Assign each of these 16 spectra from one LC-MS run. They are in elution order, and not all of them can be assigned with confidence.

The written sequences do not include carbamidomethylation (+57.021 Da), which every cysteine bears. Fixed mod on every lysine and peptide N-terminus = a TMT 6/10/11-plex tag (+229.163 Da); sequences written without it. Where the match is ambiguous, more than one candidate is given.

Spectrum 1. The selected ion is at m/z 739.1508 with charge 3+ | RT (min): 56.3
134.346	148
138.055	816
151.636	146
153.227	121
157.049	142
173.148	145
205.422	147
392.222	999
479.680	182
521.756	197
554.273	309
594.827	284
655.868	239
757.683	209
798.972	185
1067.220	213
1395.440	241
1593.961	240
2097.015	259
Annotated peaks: -
What it could be: none found

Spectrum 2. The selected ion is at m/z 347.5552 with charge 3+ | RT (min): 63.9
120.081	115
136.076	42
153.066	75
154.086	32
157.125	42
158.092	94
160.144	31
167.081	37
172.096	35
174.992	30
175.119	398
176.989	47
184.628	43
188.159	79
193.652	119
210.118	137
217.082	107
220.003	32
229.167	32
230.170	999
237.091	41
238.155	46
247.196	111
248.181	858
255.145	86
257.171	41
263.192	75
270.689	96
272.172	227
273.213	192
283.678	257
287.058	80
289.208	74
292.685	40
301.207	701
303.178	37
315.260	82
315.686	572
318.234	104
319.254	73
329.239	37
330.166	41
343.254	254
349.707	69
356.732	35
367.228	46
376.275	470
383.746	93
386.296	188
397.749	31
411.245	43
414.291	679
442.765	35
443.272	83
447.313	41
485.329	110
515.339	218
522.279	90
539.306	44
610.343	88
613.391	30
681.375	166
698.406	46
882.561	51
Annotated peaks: y1 175.12, y2 272.17, y6 698.41, y6++ 349.71, b1 343.25, b2 414.29, b3 485.33, b4 613.39, y1-NH3 158.09, y2-NH3 255.15, y3-NH3 411.25, y4-NH3 539.31, y5-NH3 610.34, y6-NH3 681.38, a1 315.26, a2 386.30, intact tag 230.17
What it could be:
* IAAQRPR: probable

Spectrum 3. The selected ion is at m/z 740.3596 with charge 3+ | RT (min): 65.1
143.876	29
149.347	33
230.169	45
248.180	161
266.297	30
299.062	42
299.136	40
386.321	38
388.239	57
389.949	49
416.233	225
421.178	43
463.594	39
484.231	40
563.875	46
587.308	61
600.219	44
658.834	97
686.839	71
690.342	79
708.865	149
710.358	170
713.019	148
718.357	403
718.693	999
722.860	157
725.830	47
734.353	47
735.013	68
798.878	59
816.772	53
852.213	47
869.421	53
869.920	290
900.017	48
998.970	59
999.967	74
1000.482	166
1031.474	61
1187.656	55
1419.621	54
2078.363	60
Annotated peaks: -
What it could be: unidentified

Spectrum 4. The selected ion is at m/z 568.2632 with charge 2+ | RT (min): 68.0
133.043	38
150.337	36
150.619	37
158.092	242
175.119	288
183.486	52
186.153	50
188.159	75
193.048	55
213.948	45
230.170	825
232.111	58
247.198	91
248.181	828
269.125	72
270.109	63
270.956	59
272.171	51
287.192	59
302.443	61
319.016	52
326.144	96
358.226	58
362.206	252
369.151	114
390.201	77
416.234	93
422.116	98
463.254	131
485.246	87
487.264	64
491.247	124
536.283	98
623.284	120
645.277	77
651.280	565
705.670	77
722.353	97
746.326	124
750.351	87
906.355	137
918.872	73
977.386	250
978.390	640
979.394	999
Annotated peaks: -
What it could be: unidentified

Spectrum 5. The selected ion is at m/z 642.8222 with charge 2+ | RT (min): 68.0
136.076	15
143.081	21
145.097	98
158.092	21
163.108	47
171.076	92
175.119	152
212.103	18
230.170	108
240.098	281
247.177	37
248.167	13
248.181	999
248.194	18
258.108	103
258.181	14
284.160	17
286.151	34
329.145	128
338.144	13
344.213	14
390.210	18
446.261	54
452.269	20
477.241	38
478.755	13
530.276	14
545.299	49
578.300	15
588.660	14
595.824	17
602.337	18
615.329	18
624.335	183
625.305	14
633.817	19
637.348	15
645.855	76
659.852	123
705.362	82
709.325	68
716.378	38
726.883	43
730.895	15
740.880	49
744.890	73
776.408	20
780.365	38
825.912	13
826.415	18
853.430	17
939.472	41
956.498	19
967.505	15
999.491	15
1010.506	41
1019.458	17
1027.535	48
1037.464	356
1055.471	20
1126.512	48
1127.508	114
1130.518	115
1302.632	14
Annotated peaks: -
What it could be: unknown

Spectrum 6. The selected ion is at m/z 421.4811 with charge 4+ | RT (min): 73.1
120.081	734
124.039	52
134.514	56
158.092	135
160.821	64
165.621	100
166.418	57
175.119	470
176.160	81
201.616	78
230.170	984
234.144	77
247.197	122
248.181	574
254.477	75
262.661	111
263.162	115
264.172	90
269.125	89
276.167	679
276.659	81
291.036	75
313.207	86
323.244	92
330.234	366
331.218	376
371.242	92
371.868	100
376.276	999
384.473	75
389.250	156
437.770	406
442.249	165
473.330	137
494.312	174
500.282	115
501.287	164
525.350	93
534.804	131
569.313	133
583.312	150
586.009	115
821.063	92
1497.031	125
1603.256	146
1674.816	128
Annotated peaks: -
What it could be: no peptide assigned

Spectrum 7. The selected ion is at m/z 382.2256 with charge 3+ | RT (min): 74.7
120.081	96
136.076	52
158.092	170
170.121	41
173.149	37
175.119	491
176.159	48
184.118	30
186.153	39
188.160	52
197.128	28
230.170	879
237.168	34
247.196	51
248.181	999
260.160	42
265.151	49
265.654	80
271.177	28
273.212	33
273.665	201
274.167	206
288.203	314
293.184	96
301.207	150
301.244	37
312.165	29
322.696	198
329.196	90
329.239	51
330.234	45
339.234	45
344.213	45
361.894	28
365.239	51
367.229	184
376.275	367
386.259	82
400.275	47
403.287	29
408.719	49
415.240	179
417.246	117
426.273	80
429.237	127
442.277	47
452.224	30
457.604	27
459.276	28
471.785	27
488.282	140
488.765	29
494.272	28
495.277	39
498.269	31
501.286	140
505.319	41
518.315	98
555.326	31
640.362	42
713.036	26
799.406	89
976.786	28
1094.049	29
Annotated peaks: y1 175.12, y2 288.20, y3 417.25, y4 488.28, y5++ 322.70, y7++ 408.72, b1 329.24, b2 386.26, b3 501.29, b4++ 329.20, b6++ 429.24, y1-NH3 158.09, y2-NH3 271.18, y7-NH3 799.41, b4-NH3 640.36, a1 301.24, intact tag 230.17
What it could be:
* VGDRAELR: confident

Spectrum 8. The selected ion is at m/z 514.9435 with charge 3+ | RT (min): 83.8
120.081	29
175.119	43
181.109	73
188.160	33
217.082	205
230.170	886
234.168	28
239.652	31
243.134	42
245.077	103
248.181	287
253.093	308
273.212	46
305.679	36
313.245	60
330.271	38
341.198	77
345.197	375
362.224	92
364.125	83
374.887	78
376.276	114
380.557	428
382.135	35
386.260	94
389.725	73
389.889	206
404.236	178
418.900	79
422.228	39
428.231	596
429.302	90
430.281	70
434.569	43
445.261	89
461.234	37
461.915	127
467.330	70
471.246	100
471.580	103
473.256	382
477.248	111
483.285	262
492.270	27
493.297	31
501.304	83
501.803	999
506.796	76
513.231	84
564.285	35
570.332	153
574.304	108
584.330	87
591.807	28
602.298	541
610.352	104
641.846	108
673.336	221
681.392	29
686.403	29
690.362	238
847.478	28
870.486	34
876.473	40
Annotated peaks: y4 513.23, y5 870.49, b1 345.20, b2 473.26, b3 602.30, b4 673.34, b6++ 584.33, b7++ 641.85, y2-H2O 243.13, b5-H2O++ 506.80, a2 445.26, a3 574.30, internal HDE-H2O 364.13, internal HDE 382.14, internal KHD 610.35, internal AKHD 681.39, internal QEAK 686.40, intact tag 230.17
What it could be:
* DQEAKHDEL: probable

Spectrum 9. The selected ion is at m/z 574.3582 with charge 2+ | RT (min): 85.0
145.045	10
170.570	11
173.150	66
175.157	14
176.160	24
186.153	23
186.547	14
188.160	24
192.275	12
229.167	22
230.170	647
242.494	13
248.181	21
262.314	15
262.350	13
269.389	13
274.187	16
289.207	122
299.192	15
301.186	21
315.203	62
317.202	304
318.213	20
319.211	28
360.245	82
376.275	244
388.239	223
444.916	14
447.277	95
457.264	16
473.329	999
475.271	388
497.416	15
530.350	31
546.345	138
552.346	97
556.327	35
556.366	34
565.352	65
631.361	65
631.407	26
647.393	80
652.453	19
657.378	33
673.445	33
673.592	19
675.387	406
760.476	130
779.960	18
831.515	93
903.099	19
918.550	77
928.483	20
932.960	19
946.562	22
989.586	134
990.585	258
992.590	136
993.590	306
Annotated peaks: y1 376.28, y2 473.33, y4 673.45, y5 760.48, y6 831.52, b1 317.20, b2 388.24, b3 475.27, b5 675.39, y3-H2O 556.37, b3-H2O 457.26, b4-H2O 556.33, b5-H2O 657.38, a1 289.21, a2 360.25, a3 447.28, a5 647.39, parent-H2O++ 565.35, intact tag 230.17
What it could be:
* SASVTPK: possible

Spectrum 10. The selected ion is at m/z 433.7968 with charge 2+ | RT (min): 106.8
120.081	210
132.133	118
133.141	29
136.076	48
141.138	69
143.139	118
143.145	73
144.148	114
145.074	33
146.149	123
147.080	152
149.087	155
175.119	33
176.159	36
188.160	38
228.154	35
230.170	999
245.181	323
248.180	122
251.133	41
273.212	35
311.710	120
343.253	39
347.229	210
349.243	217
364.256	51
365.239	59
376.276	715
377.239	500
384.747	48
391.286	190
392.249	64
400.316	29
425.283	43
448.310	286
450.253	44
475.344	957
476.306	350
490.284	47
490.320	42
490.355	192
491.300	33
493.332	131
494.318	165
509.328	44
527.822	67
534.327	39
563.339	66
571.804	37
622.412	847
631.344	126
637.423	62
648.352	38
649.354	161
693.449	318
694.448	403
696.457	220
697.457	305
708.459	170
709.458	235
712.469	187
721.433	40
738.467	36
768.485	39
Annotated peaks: -
What it could be: unassigned

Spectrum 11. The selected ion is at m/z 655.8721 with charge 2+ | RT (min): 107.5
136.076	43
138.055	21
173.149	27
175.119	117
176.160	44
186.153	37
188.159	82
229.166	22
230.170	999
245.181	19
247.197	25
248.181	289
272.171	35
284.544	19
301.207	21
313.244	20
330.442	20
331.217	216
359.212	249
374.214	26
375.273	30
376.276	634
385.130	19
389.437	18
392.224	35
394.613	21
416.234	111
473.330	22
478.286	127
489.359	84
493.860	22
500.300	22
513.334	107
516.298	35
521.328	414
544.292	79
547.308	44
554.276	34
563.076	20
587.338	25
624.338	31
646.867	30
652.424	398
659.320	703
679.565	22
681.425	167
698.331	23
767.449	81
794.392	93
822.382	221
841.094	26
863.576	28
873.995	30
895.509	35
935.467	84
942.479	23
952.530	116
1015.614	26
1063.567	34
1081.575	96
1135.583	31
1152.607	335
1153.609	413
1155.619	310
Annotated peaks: -
What it could be: not identified

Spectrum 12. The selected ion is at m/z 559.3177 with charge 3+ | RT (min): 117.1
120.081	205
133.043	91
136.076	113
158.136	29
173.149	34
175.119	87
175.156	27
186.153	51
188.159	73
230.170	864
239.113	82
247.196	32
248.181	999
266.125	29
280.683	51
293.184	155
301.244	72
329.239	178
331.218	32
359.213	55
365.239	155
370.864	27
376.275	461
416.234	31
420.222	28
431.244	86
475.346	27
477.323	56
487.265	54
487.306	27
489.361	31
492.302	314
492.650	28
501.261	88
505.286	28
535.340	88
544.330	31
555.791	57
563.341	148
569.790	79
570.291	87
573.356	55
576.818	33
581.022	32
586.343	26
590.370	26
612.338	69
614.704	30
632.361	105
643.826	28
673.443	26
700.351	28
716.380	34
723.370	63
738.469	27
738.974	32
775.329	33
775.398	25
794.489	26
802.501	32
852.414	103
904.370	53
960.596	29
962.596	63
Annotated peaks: -
What it could be: unknown

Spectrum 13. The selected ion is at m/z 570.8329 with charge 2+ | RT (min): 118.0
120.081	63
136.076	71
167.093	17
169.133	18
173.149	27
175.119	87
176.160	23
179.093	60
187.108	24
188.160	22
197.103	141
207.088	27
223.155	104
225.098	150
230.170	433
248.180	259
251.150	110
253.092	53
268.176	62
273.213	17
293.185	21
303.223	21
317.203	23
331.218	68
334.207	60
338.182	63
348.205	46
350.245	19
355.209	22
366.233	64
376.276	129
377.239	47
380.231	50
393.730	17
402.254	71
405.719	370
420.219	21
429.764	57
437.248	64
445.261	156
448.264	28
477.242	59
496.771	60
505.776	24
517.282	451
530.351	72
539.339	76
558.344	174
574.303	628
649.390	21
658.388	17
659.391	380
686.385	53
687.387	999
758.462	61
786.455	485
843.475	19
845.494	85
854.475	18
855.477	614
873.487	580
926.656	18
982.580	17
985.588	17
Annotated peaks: -
What it could be: unassigned

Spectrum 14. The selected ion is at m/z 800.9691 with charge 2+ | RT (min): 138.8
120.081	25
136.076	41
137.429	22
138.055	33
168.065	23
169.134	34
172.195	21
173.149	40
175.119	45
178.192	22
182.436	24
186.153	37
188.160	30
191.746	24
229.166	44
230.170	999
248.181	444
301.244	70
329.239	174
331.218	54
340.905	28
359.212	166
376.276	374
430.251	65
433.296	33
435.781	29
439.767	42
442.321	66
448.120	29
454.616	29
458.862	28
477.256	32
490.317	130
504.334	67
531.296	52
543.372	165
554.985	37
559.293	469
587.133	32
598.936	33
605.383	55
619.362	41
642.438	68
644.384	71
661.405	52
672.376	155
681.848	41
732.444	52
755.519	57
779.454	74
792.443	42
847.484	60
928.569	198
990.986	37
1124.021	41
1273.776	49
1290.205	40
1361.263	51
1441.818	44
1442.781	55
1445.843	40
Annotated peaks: -
What it could be: not identified
Part of the spectrum fits: VLTVINQTQK, 2+, precursor 801.50. Ions: y1 376.28, b2 442.32, y2 504.33, b3 543.37, y3 605.38, b4 642.44, b5 755.52, y5 847.48, y9 1273.78

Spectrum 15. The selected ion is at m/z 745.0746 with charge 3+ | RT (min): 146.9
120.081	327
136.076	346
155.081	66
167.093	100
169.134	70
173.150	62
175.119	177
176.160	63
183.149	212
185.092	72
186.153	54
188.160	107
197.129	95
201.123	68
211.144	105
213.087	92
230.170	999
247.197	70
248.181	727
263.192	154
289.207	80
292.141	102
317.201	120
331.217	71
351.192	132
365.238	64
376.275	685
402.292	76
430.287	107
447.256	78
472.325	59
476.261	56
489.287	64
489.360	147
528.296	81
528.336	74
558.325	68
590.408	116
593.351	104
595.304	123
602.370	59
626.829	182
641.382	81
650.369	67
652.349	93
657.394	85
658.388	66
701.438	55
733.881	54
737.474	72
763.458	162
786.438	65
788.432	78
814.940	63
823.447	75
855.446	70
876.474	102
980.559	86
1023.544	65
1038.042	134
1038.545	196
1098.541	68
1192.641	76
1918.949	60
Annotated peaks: -
What it could be: not identified

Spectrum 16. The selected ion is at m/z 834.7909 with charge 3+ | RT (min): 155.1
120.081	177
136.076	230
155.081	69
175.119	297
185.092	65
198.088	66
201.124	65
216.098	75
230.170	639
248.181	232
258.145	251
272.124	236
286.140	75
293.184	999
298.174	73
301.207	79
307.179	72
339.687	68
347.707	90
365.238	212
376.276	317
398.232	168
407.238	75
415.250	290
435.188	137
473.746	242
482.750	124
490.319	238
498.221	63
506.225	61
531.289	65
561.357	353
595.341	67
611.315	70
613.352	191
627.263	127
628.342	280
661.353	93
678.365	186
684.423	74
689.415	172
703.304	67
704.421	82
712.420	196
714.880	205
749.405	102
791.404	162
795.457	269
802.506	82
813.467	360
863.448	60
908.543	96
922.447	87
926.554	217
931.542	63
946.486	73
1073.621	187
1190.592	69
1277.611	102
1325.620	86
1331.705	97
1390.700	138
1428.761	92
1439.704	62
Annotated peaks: -
What it could be: not identified

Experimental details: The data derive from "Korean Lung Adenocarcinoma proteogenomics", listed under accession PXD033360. In terms of species, the sample is from Homo sapiens. For digestion, trypsin was used. Precursors were fragmented using HCD; instrument: Q Exactive.